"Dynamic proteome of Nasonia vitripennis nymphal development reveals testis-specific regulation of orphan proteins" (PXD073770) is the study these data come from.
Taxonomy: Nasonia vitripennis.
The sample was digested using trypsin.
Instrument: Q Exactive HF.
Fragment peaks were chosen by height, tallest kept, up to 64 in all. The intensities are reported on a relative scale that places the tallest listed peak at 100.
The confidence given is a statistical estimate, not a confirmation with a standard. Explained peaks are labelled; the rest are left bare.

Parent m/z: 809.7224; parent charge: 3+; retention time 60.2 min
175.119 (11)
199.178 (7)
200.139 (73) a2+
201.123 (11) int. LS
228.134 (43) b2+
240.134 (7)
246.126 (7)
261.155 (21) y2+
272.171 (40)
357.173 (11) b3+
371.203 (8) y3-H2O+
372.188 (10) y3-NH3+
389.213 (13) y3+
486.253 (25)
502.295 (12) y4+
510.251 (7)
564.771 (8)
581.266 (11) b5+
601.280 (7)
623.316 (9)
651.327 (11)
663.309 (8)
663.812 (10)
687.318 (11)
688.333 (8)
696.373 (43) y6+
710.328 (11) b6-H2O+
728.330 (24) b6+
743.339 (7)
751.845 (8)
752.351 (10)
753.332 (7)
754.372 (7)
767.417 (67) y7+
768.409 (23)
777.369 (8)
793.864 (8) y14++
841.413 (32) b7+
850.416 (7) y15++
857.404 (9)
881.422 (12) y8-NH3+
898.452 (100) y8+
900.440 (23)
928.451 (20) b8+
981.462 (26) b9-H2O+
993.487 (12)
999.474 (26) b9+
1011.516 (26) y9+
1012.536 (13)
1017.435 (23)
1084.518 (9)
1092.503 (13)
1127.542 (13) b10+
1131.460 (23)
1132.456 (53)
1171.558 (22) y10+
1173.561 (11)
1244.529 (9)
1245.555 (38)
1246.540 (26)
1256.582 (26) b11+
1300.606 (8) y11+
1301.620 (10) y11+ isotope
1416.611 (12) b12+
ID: NIESHFLSAQEC[Carbamidomethyl]IMAGHIQNK
Posterior probability: 0.99
Also possible: none in contention
Precursor mass error: -0.7 ppm | Share of listed intensity explained: 58% | Bond coverage: 16 of 20 | Neutral mass: 2426.145 Da